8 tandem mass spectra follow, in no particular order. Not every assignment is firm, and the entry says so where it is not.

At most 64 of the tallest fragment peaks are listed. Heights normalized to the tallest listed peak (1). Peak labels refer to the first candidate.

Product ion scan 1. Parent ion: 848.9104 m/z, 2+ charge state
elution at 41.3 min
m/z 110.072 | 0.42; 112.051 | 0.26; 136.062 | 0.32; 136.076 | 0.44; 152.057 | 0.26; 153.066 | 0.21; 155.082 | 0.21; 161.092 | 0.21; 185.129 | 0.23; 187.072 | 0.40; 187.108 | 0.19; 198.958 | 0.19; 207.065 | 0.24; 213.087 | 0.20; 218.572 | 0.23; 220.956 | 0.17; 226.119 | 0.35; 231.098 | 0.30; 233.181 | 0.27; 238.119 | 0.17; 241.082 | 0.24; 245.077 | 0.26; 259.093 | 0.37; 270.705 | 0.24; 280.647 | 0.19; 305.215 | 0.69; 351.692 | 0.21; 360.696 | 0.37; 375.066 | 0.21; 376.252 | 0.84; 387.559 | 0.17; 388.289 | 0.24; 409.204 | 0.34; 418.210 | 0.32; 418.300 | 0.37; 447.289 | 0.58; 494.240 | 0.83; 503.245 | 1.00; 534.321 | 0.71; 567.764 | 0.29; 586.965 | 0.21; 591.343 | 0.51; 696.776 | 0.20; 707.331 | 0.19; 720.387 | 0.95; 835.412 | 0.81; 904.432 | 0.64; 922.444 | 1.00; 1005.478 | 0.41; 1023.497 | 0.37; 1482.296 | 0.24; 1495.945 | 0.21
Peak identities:
m/z 161.09: y2
m/z 376.25: b1
m/z 447.29: b2
m/z 534.32: b3
m/z 591.34: b4
m/z 720.39: b5
m/z 835.41: b6
m/z 922.44: b7
m/z 1023.50: b8
m/z 904.43: b7-H2O
m/z 1005.48: b8-H2O
m/z 305.22: whole tag
Leading candidate: [TMTpro]-AASGEDSTEEALAAA
ID confidence: 0.99
Formula: C63[13C]7H114N16[15N]2O30
Matched intensity: 40%

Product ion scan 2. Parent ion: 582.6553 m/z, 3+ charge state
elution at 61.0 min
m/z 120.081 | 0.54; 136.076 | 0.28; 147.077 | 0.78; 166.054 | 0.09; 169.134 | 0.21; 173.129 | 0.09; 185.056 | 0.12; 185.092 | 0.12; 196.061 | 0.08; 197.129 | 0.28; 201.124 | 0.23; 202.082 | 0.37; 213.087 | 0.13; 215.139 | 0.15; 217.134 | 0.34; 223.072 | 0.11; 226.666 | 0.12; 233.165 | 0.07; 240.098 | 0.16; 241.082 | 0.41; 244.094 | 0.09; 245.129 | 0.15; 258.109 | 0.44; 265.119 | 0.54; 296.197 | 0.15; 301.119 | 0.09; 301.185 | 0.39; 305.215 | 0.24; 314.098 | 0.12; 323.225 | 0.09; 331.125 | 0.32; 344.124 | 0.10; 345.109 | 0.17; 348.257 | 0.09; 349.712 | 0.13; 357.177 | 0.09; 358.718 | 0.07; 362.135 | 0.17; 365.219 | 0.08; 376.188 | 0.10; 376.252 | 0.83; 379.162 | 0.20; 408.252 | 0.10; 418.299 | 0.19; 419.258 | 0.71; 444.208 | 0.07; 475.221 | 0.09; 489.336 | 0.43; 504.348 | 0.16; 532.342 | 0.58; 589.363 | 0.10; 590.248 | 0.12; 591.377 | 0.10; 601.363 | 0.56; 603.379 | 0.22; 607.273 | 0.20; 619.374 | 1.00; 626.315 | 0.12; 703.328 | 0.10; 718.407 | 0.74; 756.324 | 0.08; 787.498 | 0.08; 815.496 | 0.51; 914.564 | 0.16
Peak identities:
m/z 147.08: y1
m/z 419.26: b1
m/z 532.34: b2
m/z 619.37: b3
m/z 815.50: b5
m/z 914.56: b6
m/z 258.11: y2-H2O
m/z 601.36: b3-H2O
m/z 504.35: a2
m/z 591.38: a3
m/z 787.50: a5
m/z 296.20: internal PVV
m/z 331.13: internal SNE
m/z 357.18: internal NEL
m/z 444.21: internal SNEL
m/z 626.32: internal PVVSNE
m/z 305.22: whole tag
Leading candidate: [TMTpro]-NLSPVVSNELLEQ
ID confidence: 0.99
Formula: C70[13C]7H129N17[15N]2O26
Matched intensity: 39%
Protein: Paraspeckle component 1 (PSPC1, Q8WXF1)
Protein's organism: Homo sapiens

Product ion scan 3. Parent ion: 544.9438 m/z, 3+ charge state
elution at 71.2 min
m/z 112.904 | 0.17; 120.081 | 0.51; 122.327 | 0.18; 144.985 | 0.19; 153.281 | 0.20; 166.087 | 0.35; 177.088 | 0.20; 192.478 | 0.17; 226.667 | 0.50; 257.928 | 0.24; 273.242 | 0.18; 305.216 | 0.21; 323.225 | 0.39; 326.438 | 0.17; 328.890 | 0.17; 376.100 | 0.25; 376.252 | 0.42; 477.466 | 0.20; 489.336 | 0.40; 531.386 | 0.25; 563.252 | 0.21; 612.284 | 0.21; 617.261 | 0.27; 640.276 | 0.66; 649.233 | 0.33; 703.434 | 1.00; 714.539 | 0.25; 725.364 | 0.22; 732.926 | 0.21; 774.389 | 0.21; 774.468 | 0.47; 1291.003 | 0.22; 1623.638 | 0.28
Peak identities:
m/z 177.09: y2
m/z 649.23: y6
m/z 376.25: b1
m/z 489.34: b2
m/z 703.43: b4
m/z 774.47: b5
m/z 376.10: internal PC[Methylthio]E
m/z 305.22: whole tag
Leading candidate: [TMTpro]-AIVDALPPPC[Methylthio]ESA
ID confidence: 0.99
Formula: C65[13C]7H118N14[15N]2O22S2
Matched intensity: 33%
Protein: Inorganic pyrophosphatase (PPA1, Q15181)
Protein's organism: Homo sapiens

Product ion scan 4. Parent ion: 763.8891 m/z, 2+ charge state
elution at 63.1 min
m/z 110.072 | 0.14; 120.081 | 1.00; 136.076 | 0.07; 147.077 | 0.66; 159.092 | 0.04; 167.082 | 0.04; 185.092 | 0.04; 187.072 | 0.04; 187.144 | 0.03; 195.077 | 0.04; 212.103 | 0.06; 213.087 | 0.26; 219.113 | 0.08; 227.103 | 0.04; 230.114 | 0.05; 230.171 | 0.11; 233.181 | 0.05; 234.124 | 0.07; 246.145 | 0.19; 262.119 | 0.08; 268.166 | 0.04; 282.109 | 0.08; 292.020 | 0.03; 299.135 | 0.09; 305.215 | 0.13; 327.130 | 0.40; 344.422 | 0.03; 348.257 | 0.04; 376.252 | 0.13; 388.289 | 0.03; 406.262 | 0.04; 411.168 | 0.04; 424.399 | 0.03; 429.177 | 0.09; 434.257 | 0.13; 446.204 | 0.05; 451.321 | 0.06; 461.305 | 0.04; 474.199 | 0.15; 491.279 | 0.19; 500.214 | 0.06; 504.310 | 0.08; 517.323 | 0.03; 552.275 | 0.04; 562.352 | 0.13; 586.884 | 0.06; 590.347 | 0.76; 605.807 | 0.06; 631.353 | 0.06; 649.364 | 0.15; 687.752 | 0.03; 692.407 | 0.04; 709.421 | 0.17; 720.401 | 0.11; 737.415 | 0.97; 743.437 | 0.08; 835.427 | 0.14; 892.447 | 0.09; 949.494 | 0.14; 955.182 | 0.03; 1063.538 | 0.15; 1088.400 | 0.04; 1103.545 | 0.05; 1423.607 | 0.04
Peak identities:
m/z 147.08: y1
m/z 246.15: y2
m/z 434.26: b1
m/z 491.28: b2
m/z 590.35: b3
m/z 737.42: b4
m/z 949.49: b6
m/z 1063.54: b7
m/z 406.26: a1
m/z 562.35: a3
m/z 709.42: a4
m/z 185.09: internal PD-CO
m/z 213.09: internal PD
m/z 219.11: internal FA
m/z 234.12: internal NF-CO
m/z 262.12: internal NF
m/z 327.13: internal PDN
m/z 474.20: internal FPDN
m/z 120.08: immonium F
m/z 305.22: whole tag
Leading candidate: [TMTpro]-EGVFPDNFAVQ
ID confidence: 0.99
Formula: C64[13C]7H104N14[15N]2O21
Matched intensity: 68%
Protein: CD2-associated protein (CD2AP, Q9Y5K6)
Protein's organism: Homo sapiens

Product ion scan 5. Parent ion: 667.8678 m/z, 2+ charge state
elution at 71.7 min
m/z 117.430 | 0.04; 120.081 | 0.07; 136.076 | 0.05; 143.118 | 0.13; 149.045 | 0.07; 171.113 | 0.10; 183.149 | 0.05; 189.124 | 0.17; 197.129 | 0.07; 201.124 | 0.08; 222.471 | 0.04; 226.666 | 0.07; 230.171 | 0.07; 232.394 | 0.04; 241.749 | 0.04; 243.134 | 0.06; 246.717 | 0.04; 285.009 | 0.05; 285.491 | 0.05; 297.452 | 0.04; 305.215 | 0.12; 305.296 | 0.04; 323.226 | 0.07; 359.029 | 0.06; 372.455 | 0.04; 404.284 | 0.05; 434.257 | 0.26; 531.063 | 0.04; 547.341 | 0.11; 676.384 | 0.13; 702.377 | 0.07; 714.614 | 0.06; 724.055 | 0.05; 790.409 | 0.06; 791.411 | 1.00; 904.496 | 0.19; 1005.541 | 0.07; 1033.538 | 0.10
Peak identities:
m/z 189.12: y2
m/z 434.26: b1
m/z 547.34: b2
m/z 676.38: b3
m/z 791.41: b4
m/z 904.50: b5
m/z 1033.54: b6
m/z 171.11: y2-H2O
m/z 1005.54: a6
m/z 243.13: internal LE
m/z 305.22: whole tag
Leading candidate: [TMTpro]-ELEDLELGL
ID confidence: 0.50
Could also be: [TMTpro]-ELEDLELGI (prob. 0.50)
These differ only by I and L, which have the same mass.

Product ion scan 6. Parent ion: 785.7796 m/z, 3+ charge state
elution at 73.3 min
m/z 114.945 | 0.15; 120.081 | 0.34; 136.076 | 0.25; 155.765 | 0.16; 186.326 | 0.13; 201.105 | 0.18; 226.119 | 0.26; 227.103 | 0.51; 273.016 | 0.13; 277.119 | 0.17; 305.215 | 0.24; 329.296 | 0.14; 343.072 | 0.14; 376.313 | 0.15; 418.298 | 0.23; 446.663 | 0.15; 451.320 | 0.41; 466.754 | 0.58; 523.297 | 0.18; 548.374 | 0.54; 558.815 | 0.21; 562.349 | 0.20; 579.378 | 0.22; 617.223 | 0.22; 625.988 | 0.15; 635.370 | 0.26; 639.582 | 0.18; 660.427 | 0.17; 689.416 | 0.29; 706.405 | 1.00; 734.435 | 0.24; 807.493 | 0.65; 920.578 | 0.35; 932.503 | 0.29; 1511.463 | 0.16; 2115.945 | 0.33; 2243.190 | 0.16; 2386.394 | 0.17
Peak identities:
m/z 451.32: y1
m/z 579.38: y2
m/z 418.30: b1
m/z 706.41: b4
m/z 932.50: b6
m/z 562.35: y2-NH3
m/z 120.08: immonium F
m/z 305.22: whole tag
Leading candidate: [TMTpro]-ISSNPELAAIFESIQK[TMTpro]
ID confidence: 0.90
Formula: C94[13C]14H177N21[15N]4O32
Matched intensity: 28%
Protein: Cullin-associated NEDD8-dissociated protein 1 (CAND1, Q86VP6)
Protein's organism: Homo sapiens

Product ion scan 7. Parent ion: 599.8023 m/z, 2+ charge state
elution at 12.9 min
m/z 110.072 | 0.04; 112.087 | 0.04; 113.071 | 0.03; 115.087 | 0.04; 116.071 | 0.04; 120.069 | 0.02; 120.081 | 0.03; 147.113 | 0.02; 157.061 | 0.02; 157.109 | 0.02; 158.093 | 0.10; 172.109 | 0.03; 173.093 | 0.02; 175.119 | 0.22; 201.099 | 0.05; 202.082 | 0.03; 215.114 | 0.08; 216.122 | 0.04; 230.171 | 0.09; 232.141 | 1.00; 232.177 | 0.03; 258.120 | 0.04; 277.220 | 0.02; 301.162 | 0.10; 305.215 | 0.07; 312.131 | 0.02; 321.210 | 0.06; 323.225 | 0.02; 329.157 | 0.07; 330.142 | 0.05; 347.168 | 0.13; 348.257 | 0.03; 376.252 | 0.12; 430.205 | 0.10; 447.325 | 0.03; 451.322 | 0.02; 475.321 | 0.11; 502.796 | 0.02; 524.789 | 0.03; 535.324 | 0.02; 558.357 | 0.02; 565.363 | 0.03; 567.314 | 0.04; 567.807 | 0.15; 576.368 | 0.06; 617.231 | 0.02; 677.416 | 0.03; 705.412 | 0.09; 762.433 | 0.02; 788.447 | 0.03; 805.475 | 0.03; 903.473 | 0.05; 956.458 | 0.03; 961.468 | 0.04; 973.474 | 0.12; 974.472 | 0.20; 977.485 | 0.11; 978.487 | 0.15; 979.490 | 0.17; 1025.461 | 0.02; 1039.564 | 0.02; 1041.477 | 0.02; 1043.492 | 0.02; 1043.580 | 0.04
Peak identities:
m/z 175.12: y1
m/z 232.14: y2
m/z 347.17: y3
m/z 376.25: b1
m/z 475.32: b2
m/z 576.37: b3
m/z 705.41: b4
m/z 157.11: y1-H2O
m/z 158.09: y1-NH3
m/z 215.11: y2-NH3
m/z 329.16: y3-H2O
m/z 330.14: y3-NH3
m/z 430.21: y4-CH4SO
m/z 558.36: b3-H2O
m/z 788.45: b5-CH4SO
m/z 903.47: b6-CH4SO
m/z 348.26: a1
m/z 447.33: a2
m/z 677.42: a4
m/z 567.81: parent-CH4SO 2+
m/z 112.09: immonium R-NH3
m/z 305.22: whole tag
Leading candidate: [TMTpro]-AVTEM[Oxidation]N[Deamidated]GR
ID confidence: 0.99
Formula: C42[13C]7H84N12[15N]2O18S
Matched intensity: 57%

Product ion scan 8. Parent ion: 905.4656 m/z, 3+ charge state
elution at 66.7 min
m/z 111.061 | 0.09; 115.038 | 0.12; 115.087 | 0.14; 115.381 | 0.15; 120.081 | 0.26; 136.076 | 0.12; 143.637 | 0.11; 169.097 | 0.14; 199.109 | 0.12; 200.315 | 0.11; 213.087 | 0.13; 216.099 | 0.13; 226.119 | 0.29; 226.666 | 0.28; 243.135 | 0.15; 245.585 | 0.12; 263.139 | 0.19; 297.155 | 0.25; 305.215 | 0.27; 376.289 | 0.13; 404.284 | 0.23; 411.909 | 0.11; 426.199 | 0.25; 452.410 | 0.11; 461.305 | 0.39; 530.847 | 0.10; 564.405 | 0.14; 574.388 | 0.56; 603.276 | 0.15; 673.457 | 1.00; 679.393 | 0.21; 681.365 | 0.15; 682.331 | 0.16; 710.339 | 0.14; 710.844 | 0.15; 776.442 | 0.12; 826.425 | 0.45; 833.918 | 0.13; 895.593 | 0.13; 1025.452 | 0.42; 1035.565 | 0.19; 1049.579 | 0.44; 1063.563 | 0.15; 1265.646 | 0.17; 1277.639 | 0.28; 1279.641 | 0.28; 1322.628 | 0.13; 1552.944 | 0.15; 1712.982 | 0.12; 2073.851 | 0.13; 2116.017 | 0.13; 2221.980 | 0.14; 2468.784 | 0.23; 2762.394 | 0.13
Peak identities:
m/z 263.14: y2
m/z 679.39: y5
m/z 1049.58: y8
m/z 1265.65: y10
m/z 826.43: y13 2+
m/z 404.28: b1
m/z 1063.56: b7
m/z 376.29: a1
m/z 1035.57: a7
m/z 120.08: immonium F
m/z 305.22: whole tag
Leading candidate: [TMTpro]-VTNLSEDTRETDLQELFRPF
ID confidence: 0.90
Formula: C113[13C]7H189N29[15N]2O40
Matched intensity: 24%
Protein: Eukaryotic translation initiation factor 3 subunit G (EIF3G, O75821)
Protein's organism: Homo sapiens

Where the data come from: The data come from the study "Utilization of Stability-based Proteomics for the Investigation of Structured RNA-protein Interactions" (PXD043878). The sample under study is from Homo sapiens. Sample details: strain: LNCaP; material: nuclear lysate. enzyme=trypsin. Fragmentation: HCD; instrument: Orbitrap Exploris 480.